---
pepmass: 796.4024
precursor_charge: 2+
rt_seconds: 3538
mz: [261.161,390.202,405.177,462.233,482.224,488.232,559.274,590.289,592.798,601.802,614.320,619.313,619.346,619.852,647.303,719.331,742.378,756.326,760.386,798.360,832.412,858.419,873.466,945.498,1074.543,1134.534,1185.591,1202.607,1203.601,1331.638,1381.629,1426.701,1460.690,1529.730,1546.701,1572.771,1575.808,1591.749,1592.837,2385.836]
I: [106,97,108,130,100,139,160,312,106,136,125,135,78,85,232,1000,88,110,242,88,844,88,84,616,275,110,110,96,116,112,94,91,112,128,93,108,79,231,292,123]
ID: IFEQELLEQESAR
Match confidence: almost certain, 99%
Lower-ranked matches: none found
Modifications: none
Elemental formula: C69H110N18O25
Calculated monoisotopic mass: 1590.7890 Da
Precursor mass error: +0.8 ppm
Cleavages seen: 8 of 12
Precursor neutral mass: 1590.790 Da
Residues the ladder does not order: I1-F2, E10-R13
Assigned peaks: 462.233 -> y4, 590.289 -> y5, 719.331 -> y6, 832.412 -> y7, 945.498 -> y8, 1074.543 -> y9, 1202.607 -> y10, 601.802 -> y10 2+, 1331.638 -> y11, 261.161 -> b2, 390.202 -> b3, 647.303 -> b5, 760.386 -> b6, 873.466 -> b7, 592.798 -> y10-H2O 2+, 1460.690 -> y12-H2O, 742.378 -> b6-H2O, 405.177 -> int(FEQ), 1203.601 -> y10 13C

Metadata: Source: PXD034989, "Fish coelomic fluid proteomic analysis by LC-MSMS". Digestion of the proteins employed trypsin. The mass spectrometer used for acquisition was timsTOF Pro.